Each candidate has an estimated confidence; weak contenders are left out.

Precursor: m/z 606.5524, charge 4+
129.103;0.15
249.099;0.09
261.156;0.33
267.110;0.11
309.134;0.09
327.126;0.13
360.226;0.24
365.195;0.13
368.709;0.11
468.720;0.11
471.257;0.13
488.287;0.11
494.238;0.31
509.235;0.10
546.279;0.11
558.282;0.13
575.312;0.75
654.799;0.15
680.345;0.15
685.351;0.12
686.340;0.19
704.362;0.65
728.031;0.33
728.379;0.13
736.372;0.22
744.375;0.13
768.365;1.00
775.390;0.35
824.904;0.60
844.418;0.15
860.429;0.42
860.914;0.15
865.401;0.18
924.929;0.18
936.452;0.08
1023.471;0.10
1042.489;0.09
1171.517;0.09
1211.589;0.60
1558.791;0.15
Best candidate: VQHELEEAQERADIAESQVNK
Match confidence: 99%
Modifications: none
Molecular formula: C100H163N31O39
Monoisotopic mass: 2422.1724 Da
Precursor mass error: +3.3 ppm
Explained intensity: 77%
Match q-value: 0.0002
Stretches of unproven order: V1-H3, L5-E6, E10-D13, N20-K21
Ion assignments:
129.103  y1-H2O
249.099  internal HE-H2O
261.156  y2
267.110  internal HE
360.226  y3
365.195  b3
468.720  b8++
471.257  y4-NH3
488.287  y4
494.238  b4
509.235  internal HELE
558.282  y5-NH3
575.312  y5
680.345  y12++
686.340  y6-H2O
704.362  y6
736.372  b6
744.375  y13++
768.365  b13++
775.390  y7
824.904  b14++
844.418  y15++
860.429  b15++
865.401  b7
924.929  b16++
936.452  b8
1023.471  b18-H2O++
1558.791  y14

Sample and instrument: Species: Dicentrarchus labrax. The study tests how high pressure processing (600 MPa, 25 °C, 5 min) affects the quality and shelf life of European sea bass fillets stored at 2 °C, compared with unprocessed control fillets. Label-free SWATH-MS proteomics was run on pooled myofibrillar and sarcoplasmic protein extracts from control and processed fillets after short-term and long-term storage. The sample: run type: pooled QC. The digestion used trypsin. Data acquired on TripleTOF 5600.